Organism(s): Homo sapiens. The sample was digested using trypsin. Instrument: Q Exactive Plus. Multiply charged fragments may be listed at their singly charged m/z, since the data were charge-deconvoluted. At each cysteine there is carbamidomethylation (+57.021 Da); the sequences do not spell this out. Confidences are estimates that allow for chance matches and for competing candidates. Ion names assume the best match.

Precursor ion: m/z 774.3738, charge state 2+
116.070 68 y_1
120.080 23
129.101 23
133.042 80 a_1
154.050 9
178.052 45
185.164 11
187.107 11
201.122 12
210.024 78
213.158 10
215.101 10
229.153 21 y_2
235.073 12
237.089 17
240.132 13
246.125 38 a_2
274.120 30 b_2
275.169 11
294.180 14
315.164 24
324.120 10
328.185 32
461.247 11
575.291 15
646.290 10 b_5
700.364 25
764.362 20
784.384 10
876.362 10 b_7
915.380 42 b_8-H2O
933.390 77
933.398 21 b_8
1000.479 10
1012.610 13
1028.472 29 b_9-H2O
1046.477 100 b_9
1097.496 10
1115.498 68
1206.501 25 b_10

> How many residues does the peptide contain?
It contains 13 residues.

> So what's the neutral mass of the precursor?
M = (m/z − 1.00728) × 2 = 1546.733 Da.

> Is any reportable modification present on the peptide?
No reportable modification.

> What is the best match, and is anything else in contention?
CIKDEETGLCLLP (very strong)

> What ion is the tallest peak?
m/z 1046.477, ion b_9, the first 9 residues (CIKDEETGL), charge 1+.

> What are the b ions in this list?
b2, b5, b7, b8, b9 and b10.

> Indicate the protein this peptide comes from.
Desmoplakin (DSP, P15924), residues 2433 to 2445.